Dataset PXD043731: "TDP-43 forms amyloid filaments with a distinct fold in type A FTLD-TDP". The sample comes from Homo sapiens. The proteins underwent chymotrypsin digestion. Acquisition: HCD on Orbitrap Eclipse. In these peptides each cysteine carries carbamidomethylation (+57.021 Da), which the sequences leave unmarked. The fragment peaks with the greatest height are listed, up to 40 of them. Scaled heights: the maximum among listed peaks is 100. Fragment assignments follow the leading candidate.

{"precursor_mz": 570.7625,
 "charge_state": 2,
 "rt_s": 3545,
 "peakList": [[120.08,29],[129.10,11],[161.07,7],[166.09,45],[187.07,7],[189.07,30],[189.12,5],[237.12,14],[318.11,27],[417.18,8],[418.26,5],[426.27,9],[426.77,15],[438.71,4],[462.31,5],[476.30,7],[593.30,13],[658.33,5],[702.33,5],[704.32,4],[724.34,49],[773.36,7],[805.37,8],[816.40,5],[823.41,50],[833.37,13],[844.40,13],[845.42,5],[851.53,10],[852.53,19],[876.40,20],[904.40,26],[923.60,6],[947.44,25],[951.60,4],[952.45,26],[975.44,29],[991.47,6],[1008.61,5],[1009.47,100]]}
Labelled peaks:
166.09 → y_1
237.12 → y_2
593.30 → y_5
724.34 → y_6
823.41 → y_7
952.45 → y_8
1009.47 → y_9
189.07 → b_2
318.11 → b_3
417.18 → b_4
704.32 → b_6
833.37 → b_7
904.40 → b_8
975.44 → b_9
991.47 → y_9-H2O
161.07 → a_2
805.37 → a_7
876.40 → a_8
947.44 → a_9
187.07 → int GE
120.08 → immonium F
Rank 1: MGEVMREAAF
Certainty: very high
Modified residues: none | Share of listed intensity explained: 79% | Cleavages seen: 9 of 9 | Taxon: Homo sapiens